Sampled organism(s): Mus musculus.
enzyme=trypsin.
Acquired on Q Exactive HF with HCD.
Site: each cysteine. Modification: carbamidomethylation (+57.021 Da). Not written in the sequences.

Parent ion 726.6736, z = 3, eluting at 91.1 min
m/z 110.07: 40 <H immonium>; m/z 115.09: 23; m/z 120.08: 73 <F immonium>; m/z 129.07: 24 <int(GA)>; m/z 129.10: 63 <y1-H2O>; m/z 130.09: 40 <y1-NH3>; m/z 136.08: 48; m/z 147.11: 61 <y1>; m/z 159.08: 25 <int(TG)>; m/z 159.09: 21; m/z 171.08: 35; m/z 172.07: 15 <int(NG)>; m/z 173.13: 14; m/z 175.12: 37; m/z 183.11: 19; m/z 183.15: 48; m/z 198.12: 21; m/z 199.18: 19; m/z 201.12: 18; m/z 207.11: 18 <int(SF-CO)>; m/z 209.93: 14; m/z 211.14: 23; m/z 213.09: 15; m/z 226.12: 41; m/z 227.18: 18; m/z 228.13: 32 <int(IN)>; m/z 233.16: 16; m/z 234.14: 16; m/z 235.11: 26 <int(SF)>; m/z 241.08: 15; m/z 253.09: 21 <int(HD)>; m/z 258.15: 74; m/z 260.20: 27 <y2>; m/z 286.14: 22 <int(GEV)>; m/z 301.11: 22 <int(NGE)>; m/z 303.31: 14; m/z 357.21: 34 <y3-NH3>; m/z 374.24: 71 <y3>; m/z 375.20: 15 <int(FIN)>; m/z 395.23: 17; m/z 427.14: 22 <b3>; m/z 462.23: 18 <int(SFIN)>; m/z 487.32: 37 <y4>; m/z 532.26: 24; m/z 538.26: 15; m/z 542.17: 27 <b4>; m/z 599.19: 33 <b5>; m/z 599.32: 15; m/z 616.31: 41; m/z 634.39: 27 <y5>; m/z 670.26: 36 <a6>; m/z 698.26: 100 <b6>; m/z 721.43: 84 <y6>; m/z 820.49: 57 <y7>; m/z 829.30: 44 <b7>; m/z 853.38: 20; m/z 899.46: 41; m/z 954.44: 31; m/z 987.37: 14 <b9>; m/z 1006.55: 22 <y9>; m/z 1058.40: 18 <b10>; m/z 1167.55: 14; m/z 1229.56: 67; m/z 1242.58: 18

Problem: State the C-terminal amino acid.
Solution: That is lysine (K).

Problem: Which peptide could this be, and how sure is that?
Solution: CEHDGVMTGANGEVSFINIK [99%]